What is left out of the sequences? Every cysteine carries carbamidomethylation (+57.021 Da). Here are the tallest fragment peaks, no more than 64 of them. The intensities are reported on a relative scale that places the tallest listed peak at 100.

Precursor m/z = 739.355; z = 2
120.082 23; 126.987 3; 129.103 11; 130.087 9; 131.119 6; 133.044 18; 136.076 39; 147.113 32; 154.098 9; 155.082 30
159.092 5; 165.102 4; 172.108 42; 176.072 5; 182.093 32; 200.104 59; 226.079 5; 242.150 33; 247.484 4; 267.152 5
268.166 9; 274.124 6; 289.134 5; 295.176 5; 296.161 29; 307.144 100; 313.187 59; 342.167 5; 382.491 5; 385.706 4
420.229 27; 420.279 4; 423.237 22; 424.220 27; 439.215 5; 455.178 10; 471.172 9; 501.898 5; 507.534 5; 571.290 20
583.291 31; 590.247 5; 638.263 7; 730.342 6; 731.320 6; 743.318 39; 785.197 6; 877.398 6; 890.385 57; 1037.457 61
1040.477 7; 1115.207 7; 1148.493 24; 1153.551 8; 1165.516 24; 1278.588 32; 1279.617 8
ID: QALQFFCYICK (confidence 99%)
PTMs: only the fixed ones | Intensity explained: 85% | Cleavages seen: 9 of 10 | From protein: Cip1-interacting zinc finger protein (CIZ1, Q9ULV3) | Taxon: Homo sapiens | Measured neutral mass: 1476.695 Da | Residues whose order the peaks leave open: Q1-A2
Assigned peaks: 120.08 is imm. F, 129.10 is y1-18, 130.09 is y1-17, 133.04 is imm. C(cam), 136.08 is imm. Y, 147.11 is y1, 172.11 is a2, 182.09 is b2-18, 200.10 is b2, 242.15 is internal LQ, 274.12 is internal IC, 289.13 is y2-18, 295.18 is b3-18, 296.16 is b3-17, 307.14 is y2, 313.19 is b3, 420.23 is y3, 423.24 is b4-18, 424.22 is b4-17, 455.18 is internal FFC, 471.17 is internal FCY, 571.29 is b5-17, 583.29 is y4, 730.34 is prec-18^2, 743.32 is y5, 877.40 is b7-18, 890.39 is y6, 1037.46 is y7, 1040.48 is b8-18, 1148.49 is y8-17, 1153.55 is b9-18, 1165.52 is y8, 1278.59 is y9

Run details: Biological source: Homo sapiens. The sample: strain: HEK293T; material: cells; method: Q Exactive, data-dependent MS/MS. The digestion used trypsin. The method of fragmentation was HCD.